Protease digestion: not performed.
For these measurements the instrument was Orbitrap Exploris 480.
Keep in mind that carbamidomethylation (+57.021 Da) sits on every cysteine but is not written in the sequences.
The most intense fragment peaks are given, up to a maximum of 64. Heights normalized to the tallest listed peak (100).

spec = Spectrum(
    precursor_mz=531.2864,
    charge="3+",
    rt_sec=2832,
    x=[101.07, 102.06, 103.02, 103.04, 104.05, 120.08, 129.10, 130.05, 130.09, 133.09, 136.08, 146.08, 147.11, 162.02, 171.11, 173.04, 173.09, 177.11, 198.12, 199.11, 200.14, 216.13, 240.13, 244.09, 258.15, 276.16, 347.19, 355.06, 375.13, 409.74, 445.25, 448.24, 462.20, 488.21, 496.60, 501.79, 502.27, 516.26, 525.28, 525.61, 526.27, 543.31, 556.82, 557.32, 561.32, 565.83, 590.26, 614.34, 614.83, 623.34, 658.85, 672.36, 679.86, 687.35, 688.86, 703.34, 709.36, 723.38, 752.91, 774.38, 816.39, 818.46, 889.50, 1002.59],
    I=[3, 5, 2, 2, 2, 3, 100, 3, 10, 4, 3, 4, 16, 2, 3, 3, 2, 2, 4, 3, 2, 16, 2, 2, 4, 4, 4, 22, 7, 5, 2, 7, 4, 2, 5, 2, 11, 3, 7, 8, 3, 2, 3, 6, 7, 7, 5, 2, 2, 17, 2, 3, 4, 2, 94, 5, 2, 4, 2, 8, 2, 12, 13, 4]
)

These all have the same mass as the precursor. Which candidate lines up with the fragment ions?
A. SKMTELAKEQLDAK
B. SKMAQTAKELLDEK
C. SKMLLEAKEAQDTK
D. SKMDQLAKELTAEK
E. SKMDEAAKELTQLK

D
Tally of matched b and y ions: 7 for A, 8 for B, 6 for C, 21 for D and 8 for E.

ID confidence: 99%
Interpreted peaks:
* 129.10 = y1-18
* 688.86 = y12^2
* 216.13 = b2
* 147.11 = y1
* 889.50 = y8
* 818.46 = y7
* 502.27 = y13^3
* 130.09 = y1-17
* 525.61 = precursor-17^3
* 774.38 = b7
* 375.13 = int. MDQ
* 525.28 = precursor-18^3
* 565.83 = y10^2
* 448.24 = y4
* 561.32 = y5
* 102.06 = immonium E
* 703.34 = b6
* 409.74 = y7^2
* 590.26 = b5
* 198.12 = b2-18
* 276.16 = y2
* 1002.59 = y9
* 462.20 = b4
* 679.86 = y12-18^2
* 723.38 = b13^2
* 258.15 = y2-18
* 672.36 = y6-18
* 101.07 = immonium Q
* 199.11 = b2-17
* 516.26 = b9^2
* 556.82 = y10-18^2
* 752.91 = y13^2
* 445.25 = y8^2
* 104.05 = immonium M
* 244.09 = int. DQ
* 543.31 = y5-18
* 501.79 = y9^2
* 200.14 = int. AK
* 658.85 = b12^2
* 614.34 = y11-18^2
* 173.09 = int. TA